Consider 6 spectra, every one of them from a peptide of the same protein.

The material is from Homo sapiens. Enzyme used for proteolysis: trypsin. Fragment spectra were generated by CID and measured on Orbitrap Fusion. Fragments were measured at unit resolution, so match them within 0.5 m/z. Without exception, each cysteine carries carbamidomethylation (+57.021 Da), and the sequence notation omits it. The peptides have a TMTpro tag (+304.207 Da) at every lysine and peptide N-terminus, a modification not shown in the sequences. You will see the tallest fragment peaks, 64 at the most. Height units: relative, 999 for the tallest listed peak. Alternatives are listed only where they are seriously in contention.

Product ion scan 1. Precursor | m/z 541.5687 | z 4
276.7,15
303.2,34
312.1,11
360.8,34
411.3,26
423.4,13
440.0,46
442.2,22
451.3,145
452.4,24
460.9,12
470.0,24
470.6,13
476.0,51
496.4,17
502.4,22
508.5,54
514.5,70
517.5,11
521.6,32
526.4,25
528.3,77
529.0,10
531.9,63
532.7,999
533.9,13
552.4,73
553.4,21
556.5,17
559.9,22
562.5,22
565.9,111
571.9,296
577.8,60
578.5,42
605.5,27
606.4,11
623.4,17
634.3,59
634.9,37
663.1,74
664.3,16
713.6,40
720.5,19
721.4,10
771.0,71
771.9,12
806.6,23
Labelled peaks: y1 +K = 451.3, y2 +T = 552.4, b7^2 = 663.1, b8^2 +T = 713.6, b9^2 +D = 771.0, b10^2 +A = 806.6, y1+i = 452.4, y2+i = 553.4
Possible identities: {"KDSSQLGTDATK": "confident, 99%"}

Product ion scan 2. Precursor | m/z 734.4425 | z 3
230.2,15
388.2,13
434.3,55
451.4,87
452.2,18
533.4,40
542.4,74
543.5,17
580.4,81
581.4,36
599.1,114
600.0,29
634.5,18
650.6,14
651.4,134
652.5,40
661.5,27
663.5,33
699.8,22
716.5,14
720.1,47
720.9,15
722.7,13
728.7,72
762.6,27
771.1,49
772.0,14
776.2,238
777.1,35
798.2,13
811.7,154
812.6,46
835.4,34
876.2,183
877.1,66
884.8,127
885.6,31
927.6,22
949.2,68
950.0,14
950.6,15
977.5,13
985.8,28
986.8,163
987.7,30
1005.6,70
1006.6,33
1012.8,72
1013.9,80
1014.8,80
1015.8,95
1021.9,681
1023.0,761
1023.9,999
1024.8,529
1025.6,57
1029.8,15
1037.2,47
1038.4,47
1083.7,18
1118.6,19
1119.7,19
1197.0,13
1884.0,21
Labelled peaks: y1 +K = 451.4, y2 +E = 580.4, y3 +A = 651.4, y4 +K = 1083.7, y4^2 = 542.4, y5^2 +L = 599.1, y6^2 +E = 663.5, y8^2 +TN = 771.1, y10^2 +VQ = 884.8, b2 +EV = 533.4, b3 +Q = 661.5, b6 +TNE = 1005.6, b7 +L = 1118.6, b8^2 +K = 776.2, b9^2 +A = 811.7, b10^2 +E = 876.2, parent-H2O^3 = 728.7, y1+i = 452.2, y2+i = 581.4, y3+i = 652.5, b6+i = 1006.6
Possible identities: {"EVQTNELKAEK": "confident, 99%"}

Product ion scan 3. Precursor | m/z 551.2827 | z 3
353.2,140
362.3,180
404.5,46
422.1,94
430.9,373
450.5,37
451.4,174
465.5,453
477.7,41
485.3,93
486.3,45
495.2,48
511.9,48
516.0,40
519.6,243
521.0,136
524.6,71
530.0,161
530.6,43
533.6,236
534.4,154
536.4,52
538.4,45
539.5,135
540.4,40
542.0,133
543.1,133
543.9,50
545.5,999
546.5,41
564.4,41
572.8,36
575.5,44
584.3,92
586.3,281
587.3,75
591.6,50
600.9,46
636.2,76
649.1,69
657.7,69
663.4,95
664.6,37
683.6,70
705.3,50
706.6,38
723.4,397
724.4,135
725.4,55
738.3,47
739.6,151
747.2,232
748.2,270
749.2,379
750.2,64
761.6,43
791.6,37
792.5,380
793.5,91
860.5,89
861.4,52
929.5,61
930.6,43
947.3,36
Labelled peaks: y3 +FYR = 485.3, y4 +T = 586.3, y5 +H = 723.4, y5^2 = 362.3, y6 +H = 860.5, y6^2 = 430.9, b2 +VC = 564.4, b3 +V = 663.4, b4 +E = 792.5, b5 +H = 929.5, b5^2 = 465.5, b7^2 +HT = 584.3, b9^2 +FY = 739.6, y5-H2O^2 = 353.2, y4+i = 587.3, b3+i = 664.6, y5+i = 724.4, b4+i = 793.5, y6+i = 861.4, b5+i = 930.6
Possible identities: {"VCVEHHTFYR": "confident, 99%"}

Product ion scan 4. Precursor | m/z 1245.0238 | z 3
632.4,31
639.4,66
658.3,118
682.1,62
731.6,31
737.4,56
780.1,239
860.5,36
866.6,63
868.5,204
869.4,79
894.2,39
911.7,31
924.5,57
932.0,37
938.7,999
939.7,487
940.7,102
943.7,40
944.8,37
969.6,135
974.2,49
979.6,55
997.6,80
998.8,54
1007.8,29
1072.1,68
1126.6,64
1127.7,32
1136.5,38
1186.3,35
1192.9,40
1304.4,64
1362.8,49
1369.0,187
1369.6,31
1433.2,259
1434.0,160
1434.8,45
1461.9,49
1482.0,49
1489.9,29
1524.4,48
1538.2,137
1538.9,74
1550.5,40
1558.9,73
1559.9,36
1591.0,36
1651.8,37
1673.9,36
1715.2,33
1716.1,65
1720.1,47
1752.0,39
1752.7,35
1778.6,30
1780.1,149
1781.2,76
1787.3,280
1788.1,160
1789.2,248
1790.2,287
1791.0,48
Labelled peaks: y5 = 658.3, y7 +PL = 868.5, y8 +E = 997.6, y9 +E = 1126.6, y10 +K = 1558.9, y10^2 = 780.1, y11 +D = 1673.9, y12^2 +L = 894.2, y13^2 +V = 943.7, y14^2 +Q = 1007.8, y15^2 +E = 1072.1, y16^2 +E = 1136.5, y17^2 +V = 1186.3, b1 +K = 737.4, b2 +E = 866.6, b5 +PTQ = 1192.9, b6^2 +A = 632.4, b7 +V = 1362.8, b7^2 = 682.1, b8 +V = 1461.9, b8^2 = 731.6, b9 +E = 1591.0, b10 +E = 1720.1, b12^2 +QV = 974.2, b15^2 +LDK = 1304.4, b16^2 +E = 1369.0, b17^2 +E = 1433.2, b18^2 +P = 1482.0, b19^2 +L = 1538.2, b22^2 +PEE = 1716.1, b23^2 +Q = 1780.1, y8-H2O = 979.6, y23-H2O^2 = 1489.9, y7+i = 869.4, y10+i = 1559.9
Possible identities: {"KEPTQAVVEEQVLDKEEPLPEEQR": "confident, 99%"}

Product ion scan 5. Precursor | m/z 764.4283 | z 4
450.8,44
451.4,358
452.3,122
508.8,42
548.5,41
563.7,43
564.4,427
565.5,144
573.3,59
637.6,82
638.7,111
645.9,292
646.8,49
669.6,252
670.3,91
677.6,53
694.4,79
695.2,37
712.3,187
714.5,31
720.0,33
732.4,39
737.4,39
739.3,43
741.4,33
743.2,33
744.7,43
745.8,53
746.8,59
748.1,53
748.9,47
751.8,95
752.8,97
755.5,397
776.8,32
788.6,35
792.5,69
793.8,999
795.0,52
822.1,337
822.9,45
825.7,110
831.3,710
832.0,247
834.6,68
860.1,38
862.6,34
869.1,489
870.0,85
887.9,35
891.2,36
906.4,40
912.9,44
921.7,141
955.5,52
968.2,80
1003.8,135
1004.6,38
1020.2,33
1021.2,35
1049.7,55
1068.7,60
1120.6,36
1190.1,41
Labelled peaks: y1 +K = 451.4, y2 +L = 564.4, y3 +I = 677.6, y4 +D = 792.5, y5 +E = 921.7, y6 +Q = 1049.7, y7 +A = 1120.6, y9^2 +DK = 834.6, y10^2 +L = 891.2, y12^2 +EE = 1020.2, b9^2 = 694.4, b10^2 +D = 751.8, b11^2 +K = 968.2, b11^3 = 645.9, b12^2 +A = 1003.8, b12^3 = 669.6, b14^3 +QE = 755.5, b15^3 +D = 793.8, b16^3 +I = 831.3, b17^3 +L = 869.1, y11^3 or b8^2 = 637.6, b13^3 or y13-H2O^3 = 712.3, y1+i = 452.3, y2+i = 565.5
Possible identities: {"HSNLM[Oxidation]LEELDKAQEDILK": "confident, 99%"}

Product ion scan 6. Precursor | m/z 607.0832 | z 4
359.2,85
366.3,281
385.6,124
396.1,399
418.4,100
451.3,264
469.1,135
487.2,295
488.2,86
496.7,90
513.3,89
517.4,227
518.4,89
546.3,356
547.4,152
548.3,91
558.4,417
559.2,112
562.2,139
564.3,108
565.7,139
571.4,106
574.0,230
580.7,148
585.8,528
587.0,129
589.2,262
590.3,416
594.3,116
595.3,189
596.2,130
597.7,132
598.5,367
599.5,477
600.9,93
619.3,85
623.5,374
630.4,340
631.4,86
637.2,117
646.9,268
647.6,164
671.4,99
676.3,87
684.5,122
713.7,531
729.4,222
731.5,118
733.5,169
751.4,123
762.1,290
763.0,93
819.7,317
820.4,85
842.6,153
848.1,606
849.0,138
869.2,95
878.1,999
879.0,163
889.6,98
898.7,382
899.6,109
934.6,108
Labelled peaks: y3 +AIR = 359.2, y4 +Q = 487.2, y5 +A = 558.4, y6 +L = 671.4, y11^2 = 619.3, y13^2 +DI = 733.5, y14^2 +G = 762.1, y15^2 +D = 819.7, y16^2 +G = 848.1, y17^2 +T = 898.7, y17^3 = 599.5, b1 +I = 418.4, b2 +V = 517.4, b3 +I = 630.4, b4 +T = 731.5, b13^2 = 842.6, b14^2 +A = 878.1, b15^2 +L = 934.6, y4+i = 488.2, b2+i = 518.4, y5+i = 559.2, b3+i = 631.4
Possible identities: {"IVITGDGDIDHDQALAQAIR": "confident, 99%"}

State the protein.
Band 4.1-like protein 2 (EPB41L2, O43491).

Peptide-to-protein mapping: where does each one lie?
KDSSQLGTDATK (13-24), KEPTQAVVEEQVLDKEEPLPEEQR (100-123), EVQTNELKAEK (196-206), VCVEHHTFYR (487-496), HSNLMLEELDKAQEDILK (626-643), IVITGDGDIDHDQALAQAIR (958-977).

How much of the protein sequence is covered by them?
Residues covered: 95; residues in the protein: 1005; coverage: 9%.